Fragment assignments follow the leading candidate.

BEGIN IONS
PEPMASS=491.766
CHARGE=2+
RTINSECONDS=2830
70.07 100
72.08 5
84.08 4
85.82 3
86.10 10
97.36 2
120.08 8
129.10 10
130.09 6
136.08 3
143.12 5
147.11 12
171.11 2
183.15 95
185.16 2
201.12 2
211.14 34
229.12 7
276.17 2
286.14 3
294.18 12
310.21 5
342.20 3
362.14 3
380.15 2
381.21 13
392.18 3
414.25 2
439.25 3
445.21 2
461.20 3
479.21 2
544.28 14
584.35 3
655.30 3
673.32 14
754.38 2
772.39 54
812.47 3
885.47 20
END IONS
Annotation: 70.07 -> imm(P), 72.08 -> imm(V), 84.08 -> imm(K-NH3), 86.10 -> imm(L/I), 120.08 -> imm(F), 129.10 -> y1-H2O, 130.09 -> y1-NH3, 136.08 -> imm(Y), 147.11 -> y1, 183.15 -> a2, 201.12 -> VE-CO internal, 211.14 -> b2, 229.12 -> VE internal, 276.17 -> y2-H2O, 294.18 -> y2, 310.21 -> b3, 342.20 -> IVE internal, 381.21 -> y3, 392.18 -> VEY internal, 439.25 -> b4, 479.21 -> VEYS internal, 544.28 -> y4, 655.30 -> y5-H2O, 673.32 -> y5, 754.38 -> y6-H2O, 772.39 -> y6, 885.47 -> y7
Possible sequences: {"PIVEYSFK": "high, 90%"}

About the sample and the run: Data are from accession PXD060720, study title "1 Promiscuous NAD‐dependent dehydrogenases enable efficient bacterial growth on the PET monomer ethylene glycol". This sample is of Paracoccus denitrificans SD1 origin. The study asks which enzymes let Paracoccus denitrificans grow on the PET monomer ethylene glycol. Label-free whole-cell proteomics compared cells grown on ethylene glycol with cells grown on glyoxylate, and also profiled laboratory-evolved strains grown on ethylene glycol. Digestion protease: trypsin. Spectra from Orbitrap Exploris 480, fragmentation method HCD.